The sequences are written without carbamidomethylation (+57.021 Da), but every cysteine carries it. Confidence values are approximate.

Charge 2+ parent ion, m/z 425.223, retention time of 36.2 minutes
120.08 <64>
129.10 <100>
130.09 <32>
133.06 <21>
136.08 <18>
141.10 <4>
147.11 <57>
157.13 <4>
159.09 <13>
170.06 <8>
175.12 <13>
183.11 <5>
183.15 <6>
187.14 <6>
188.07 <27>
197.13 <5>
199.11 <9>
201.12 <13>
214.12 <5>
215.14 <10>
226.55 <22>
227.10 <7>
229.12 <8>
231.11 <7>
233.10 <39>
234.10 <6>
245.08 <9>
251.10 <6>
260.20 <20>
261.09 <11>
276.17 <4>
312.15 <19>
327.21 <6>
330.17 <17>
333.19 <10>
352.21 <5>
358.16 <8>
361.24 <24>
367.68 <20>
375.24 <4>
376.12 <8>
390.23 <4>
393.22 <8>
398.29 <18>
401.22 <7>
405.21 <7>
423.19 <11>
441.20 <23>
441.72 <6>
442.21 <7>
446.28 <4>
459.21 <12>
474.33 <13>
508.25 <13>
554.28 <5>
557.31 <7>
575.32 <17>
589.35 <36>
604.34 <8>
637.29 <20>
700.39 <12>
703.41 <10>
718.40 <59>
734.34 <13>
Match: MEDITIK, probability 99%
Molecular formula: C36H64N8O13S; Backbone bonds with an ion: 6 of 6; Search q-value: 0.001; Protein's organism: Fervidobacterium pennivorans; Order taken from the database: none
Fragment matches: [(129.10, "y1-H2O+"), (130.09, "y1-NH3+"), (147.11, "y1+"), (233.10, "a2+"), (260.20, "y2+"), (261.09, "b2+"), (312.15, "internal DIT-H2O"), (330.17, "internal DIT"), (358.16, "internal EDI"), (361.24, "y3+"), (376.12, "b3+"), (459.21, "internal EDIT"), (474.33, "y4+"), (589.35, "y5+"), (700.39, "y6-H2O+"), (718.40, "y6+")]

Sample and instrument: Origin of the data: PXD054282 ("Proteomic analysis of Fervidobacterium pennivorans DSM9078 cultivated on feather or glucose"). Sample from Fervidobacterium pennivorans DSM 9078. Recorded for this sample: strain: DSM 9078; genome: CP003260. Proteins were proteolysed with trypsin. Instrument = Orbitrap Exploris 480.